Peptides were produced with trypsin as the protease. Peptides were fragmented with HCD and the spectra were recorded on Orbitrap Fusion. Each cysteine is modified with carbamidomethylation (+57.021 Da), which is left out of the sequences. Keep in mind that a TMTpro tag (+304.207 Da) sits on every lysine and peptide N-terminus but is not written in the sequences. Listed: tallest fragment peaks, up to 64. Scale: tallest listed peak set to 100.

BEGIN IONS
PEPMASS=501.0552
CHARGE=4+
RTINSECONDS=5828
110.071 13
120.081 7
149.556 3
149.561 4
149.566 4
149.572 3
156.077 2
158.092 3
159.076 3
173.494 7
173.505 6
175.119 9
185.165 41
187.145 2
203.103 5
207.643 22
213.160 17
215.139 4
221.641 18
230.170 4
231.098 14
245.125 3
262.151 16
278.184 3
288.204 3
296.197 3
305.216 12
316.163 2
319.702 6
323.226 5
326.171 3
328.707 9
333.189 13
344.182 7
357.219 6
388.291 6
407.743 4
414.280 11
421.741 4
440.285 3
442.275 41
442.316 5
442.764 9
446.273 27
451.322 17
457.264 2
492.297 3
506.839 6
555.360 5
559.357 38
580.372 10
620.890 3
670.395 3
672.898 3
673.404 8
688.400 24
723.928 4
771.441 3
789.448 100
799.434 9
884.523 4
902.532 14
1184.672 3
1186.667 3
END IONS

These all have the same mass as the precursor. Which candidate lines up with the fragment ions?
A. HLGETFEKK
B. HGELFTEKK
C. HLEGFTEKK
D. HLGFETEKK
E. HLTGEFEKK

Option E. Matching the b and y ions to the spectrum gives 10 for A, 5 for B, 8 for C, 8 for D and 13 for E.

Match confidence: 99%
Marked peaks:
ion	m/z
y(1)	451.322
y(2)^2	442.316
y(3)^2	506.839
y(4)^2	580.372
y(6)^2	673.404
y(7)^2	723.928
b(1)	442.275
b(1)^2	221.641
b(2)	555.360
b(2)^2	278.184
b(3)^2	328.707
b(4)^2	357.219
b(5)^2	421.741
b(3)-H2O^2	319.702
a(1)	414.280
imm. H	110.071
imm. F	120.081
cleaved tag	305.216